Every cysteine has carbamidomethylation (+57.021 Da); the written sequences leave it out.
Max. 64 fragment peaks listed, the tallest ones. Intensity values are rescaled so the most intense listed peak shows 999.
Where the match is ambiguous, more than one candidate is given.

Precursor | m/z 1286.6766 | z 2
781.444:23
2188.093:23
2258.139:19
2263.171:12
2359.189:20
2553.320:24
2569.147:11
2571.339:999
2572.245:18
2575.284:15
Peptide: LVTAPLAN[+0.9840]GTFNTQDLTLFKDYK isolated at M+1 [about even, 55%]; or anything else [about even, 45%]
Peak annotations:
| m/z | ion |
|---|---|
| 781.444 | b8 |
| 2258.139 | y20 |
| 2359.189 | y21 |
| 2571.339 | parent |

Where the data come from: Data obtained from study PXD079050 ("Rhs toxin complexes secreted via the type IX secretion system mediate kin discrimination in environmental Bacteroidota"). The analysed material came from Chryseobacterium nematophagum. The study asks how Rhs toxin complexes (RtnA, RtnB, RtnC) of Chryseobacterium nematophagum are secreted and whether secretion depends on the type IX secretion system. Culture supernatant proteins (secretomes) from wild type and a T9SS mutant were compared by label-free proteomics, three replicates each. Sample details: material: culture supernatant (secreted proteins); genotype: wild type; time: overnight culture; extract: TCA precipitation. Digestion: trypsin. Which instrument? timsTOF HT.